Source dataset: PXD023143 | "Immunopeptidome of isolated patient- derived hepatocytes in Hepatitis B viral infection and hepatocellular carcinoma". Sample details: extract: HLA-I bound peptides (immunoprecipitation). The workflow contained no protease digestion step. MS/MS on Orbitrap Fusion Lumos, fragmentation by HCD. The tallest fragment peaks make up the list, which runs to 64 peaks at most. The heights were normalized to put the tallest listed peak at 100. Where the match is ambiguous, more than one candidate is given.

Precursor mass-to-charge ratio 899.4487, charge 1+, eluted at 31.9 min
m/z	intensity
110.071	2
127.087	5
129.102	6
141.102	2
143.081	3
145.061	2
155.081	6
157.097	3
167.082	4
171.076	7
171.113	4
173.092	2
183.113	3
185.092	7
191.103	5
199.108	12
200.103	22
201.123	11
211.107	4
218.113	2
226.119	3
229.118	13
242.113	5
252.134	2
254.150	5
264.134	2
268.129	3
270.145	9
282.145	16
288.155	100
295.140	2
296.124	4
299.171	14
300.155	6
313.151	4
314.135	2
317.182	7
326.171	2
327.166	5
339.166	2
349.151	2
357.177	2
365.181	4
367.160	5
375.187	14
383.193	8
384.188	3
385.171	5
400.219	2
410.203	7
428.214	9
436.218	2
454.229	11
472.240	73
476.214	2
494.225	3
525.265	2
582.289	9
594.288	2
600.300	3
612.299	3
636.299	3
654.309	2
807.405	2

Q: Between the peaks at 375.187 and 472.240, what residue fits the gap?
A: The gap comes to 97.053. The residue that fits is proline (P), residue mass 97.053.

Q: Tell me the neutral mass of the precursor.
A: 898.441 Da, found by subtracting 1.00728 from the m/z and multiplying the difference by 1.

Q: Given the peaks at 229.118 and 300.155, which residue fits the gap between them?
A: Difference 71.037, in line with alanine (A) (residue mass 71.037).

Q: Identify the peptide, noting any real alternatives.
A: EVAQPSPTA - 99%

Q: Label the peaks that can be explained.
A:
157.097	PS-CO internal
167.082	PS-H2O internal
171.113	VA internal
173.092	y2-H2O+
185.092	PS internal
191.103	y2+
199.108	PT internal
200.103	AQ internal
201.123	a2+
226.119	QP internal
229.118	b2+
264.134	PSP-H2O internal
270.145	y3-H2O+
282.145	PSP internal
288.155	y3+
295.140	QPS-H2O internal
299.171	VAQ internal
300.155	b3+
313.151	QPS internal
357.177	y4-H2O+
375.187	y4+
383.193	PSPT internal
384.188	AQPS internal
400.219	a4+
410.203	b4-H2O+
428.214	b4+
454.229	y5-H2O+
472.240	y5+
525.265	b5+
582.289	y6-H2O+
594.288	b6-H2O+
600.300	y6+
612.299	b6+
654.309	y7-NH3+

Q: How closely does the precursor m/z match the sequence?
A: Calculated m/z: 899.4469; error: +2.0 ppm.

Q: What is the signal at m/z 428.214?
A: m/z 428.214, ion b4+, the first 4 residues (EVAQ), charge 1+.